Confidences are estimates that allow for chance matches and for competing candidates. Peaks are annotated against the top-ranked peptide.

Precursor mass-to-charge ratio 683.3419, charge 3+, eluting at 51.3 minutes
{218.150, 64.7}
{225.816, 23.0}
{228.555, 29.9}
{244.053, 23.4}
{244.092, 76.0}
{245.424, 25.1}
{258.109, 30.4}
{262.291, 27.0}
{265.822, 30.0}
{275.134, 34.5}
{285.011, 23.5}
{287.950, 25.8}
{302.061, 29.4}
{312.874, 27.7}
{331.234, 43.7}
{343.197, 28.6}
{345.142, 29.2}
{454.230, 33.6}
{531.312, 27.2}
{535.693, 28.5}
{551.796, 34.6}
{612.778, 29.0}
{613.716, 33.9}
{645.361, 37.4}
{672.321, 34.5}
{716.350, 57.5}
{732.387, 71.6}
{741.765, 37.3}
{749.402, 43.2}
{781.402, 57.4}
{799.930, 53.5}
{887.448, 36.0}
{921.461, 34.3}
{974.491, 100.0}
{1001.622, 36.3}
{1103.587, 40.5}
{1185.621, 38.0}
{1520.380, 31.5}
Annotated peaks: 218.150 -> y2+ +AK; 331.234 -> y3+ +L; 531.312 -> y5+ +AE; 645.361 -> y6+ +N; 732.387 -> y7+ +S; 974.491 -> y9+ +NQ; 551.796 -> y10++ +K; 781.402 -> y14++; 258.109 -> b3+ +AAD; 1185.621 -> y11-CH4SO+; 716.350 -> y13-NH3++; 749.402 -> y14-CH4SO++; 887.448 -> y16-NH3++; 343.197 -> internal QTL; 345.142 -> internal DQT
Best match: AADQTLQAM[+15.9949]KNQSNAELAK
Confidence: very high
Other contenders: none
Chemical formula: C83H142N26O32S | Matched intensity: 48% | Bonds covered: 9 of 18 | Protein match: Outer membrane protein OmpH (ompH, Q8KFR8) | Observed mass: 2047.004 Da

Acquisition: The sample comes from Chlorobaculum tepidum TLS. Lysis in S-TRAP buffer, TCEP/IAA, S-TRAP digestion, C18 desalting; nanoLC (C18, 45 min gradient for globules, 180 min for cells) on Orbitrap Fusion Lumos, DDA, HCD. Sample details: material: whole cell lysate; time: 20 hours post incubation. The proteins underwent trypsin digestion. The technique used to fragment the peptides was HCD.